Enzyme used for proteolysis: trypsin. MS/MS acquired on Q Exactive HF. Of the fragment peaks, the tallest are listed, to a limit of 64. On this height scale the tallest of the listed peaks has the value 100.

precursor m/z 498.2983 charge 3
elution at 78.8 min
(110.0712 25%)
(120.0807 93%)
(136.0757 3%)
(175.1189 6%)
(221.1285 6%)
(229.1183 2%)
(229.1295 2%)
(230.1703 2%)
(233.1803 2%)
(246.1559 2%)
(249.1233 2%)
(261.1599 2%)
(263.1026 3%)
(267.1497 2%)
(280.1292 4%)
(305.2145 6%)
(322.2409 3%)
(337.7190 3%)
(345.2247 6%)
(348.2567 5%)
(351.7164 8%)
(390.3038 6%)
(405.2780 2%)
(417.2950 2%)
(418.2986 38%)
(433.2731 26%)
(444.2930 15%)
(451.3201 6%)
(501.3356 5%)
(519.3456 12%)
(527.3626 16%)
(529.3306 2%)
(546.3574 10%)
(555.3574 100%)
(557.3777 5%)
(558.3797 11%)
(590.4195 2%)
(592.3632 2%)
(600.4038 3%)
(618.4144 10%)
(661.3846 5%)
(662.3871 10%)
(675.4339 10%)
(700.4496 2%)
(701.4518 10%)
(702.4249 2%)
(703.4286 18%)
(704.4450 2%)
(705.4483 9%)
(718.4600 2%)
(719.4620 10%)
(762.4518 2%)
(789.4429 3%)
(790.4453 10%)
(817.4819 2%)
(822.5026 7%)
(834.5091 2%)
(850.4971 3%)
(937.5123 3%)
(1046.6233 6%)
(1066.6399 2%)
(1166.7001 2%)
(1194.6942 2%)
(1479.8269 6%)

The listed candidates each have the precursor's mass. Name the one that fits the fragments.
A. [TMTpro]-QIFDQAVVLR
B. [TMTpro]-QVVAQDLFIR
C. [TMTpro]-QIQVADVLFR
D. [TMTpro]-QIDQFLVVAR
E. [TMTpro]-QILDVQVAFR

Best fit: D
Matched b and y ions stand at 4 for A, 2 for B, 3 for C, 10 for D and 3 for E.

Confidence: confident, 99%
Annotation:
| m/z | ion |
|---|---|
| 120.0807 | imm(F) |
| 175.1189 | y1 |
| 229.1295 | y2-NH3 |
| 246.1559 | y2 |
| 305.2145 | intact tag |
| 345.2247 | y3 |
| 405.2780 | a1 |
| 433.2731 | b1 |
| 444.2930 | y4 |
| 529.3306 | b2-NH3 |
| 546.3574 | b2 |
| 557.3777 | y5 |
| 661.3846 | b3 |
| 704.4450 | y6 |
| 789.4429 | b4 |